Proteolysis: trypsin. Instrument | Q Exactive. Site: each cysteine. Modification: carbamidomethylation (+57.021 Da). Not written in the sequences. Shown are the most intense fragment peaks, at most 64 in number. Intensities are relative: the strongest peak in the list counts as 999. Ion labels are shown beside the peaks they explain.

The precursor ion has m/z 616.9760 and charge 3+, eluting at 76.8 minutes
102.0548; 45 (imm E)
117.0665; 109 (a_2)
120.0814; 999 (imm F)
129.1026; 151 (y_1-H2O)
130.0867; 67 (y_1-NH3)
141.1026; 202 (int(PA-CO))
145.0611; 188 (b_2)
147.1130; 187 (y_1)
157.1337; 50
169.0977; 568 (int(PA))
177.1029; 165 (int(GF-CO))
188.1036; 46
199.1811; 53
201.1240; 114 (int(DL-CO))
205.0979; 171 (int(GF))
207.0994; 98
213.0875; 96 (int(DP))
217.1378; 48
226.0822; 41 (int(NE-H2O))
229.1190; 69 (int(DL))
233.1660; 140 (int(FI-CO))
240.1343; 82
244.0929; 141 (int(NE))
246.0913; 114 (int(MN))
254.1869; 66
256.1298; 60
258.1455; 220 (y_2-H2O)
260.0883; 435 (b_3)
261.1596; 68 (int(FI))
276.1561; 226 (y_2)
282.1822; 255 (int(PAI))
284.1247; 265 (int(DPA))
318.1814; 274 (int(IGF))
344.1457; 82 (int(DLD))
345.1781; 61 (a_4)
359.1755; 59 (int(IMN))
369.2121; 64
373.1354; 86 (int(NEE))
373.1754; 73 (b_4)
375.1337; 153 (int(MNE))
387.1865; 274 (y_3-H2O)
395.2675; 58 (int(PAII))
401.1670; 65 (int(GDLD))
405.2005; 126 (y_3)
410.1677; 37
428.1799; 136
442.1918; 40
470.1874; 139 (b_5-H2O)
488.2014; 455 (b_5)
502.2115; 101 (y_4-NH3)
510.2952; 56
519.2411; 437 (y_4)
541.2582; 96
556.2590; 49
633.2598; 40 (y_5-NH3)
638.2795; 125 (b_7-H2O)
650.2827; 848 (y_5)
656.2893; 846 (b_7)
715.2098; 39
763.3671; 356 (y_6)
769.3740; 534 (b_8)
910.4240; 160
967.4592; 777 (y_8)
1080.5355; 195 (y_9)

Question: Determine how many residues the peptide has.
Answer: The peptide has 17 residues.

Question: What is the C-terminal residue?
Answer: The residue is lysine (K).

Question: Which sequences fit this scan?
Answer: SGDLDPAIIGFIMNEEK
Match probability: 99%

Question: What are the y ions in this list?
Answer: y1, y2, y3, y4, y5, y6, y8 and y9.

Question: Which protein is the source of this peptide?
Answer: Acetate kinase (ackA, A0A0B7H073, Treponema phagedenis), residues 241 to 257.